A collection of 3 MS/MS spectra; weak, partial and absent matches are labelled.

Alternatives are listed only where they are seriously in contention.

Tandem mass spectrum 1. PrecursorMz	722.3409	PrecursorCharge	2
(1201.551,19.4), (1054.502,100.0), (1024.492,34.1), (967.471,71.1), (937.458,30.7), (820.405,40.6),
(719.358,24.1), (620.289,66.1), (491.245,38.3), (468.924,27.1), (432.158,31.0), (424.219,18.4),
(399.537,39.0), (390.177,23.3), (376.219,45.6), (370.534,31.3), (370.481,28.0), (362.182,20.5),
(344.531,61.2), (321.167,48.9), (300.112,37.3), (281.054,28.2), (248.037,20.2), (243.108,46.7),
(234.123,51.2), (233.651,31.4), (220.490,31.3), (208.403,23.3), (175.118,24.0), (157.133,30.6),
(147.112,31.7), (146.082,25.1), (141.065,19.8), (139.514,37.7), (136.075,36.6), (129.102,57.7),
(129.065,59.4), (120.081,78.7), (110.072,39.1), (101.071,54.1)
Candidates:
  GANFSFTVEDTQK	likely, 75%
Explained peaks:
101.071  a2
120.081  imm F
129.065  b2
129.102  y1-H2O
147.112  y1
243.108  b3
362.182  a4
376.219  y3
390.177  b4
491.245  y4
620.289  y5
719.358  y6
820.405  y7
967.471  y8
1054.502  y9

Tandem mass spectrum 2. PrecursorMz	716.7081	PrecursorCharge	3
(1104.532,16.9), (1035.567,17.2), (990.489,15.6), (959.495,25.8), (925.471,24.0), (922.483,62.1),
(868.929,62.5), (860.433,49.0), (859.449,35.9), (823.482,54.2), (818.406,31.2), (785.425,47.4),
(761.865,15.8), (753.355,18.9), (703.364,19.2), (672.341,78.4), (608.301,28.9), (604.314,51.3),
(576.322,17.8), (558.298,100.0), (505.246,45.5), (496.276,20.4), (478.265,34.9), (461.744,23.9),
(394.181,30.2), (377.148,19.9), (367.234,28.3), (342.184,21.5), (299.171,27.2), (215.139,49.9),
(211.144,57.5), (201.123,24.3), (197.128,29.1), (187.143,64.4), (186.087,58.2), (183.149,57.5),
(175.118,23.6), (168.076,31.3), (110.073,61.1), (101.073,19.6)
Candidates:
  QGLITLQDDELHINPAQSR	likely, 75%
Explained peaks:
110.073  imm H
168.076  b2-H2O
175.118  y1
186.087  b2
187.143  internal IT-CO
197.128  internal IT-H2O
215.139  internal IT
299.171  b3
461.744  y8++
496.276  b5-NH3
558.298  y5
672.341  y6
753.355  y13-NH3++
761.865  y13++
785.425  y7
818.406  y14++
868.929  y15++
922.483  y8
925.471  y16++
1035.567  y9

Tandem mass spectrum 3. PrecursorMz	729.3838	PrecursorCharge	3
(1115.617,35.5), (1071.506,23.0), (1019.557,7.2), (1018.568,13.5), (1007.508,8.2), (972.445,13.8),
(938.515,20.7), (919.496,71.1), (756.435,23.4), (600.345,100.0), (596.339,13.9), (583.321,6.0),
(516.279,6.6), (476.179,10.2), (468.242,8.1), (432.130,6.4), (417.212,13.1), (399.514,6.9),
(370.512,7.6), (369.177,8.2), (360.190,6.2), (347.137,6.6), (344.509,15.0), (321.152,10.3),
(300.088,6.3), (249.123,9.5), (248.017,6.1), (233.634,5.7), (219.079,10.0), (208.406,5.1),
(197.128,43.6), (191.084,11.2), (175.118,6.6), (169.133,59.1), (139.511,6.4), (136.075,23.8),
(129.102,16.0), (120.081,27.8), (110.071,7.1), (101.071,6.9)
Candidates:
  M(+15.99)AQEKPGVDVPVYGVPINTR	likely, 75%
Explained peaks:
101.071  imm Q
136.075  imm Y
169.133  internal VP-CO
175.118  y1
191.084  a2
197.128  internal VP
219.079  b2
347.137  b3
360.190  internal PVY
369.177  internal PGVD
417.212  internal PVYG
468.242  internal PGVDV
476.179  b4
516.279  internal PVYGV
583.321  y5-NH3
600.345  y5
756.435  y7
919.496  y8
972.445  b9
1007.508  b10-CH4SO
1018.568  y9
1071.506  b10
1115.617  y10

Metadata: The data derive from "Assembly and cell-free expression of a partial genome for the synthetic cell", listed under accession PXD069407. The sample: material: cell-free expression reaction (PURE system); time: 16 h at 37 °C; extract: tryptic digest. Protease: trypsin. The measurements were made on Q Exactive.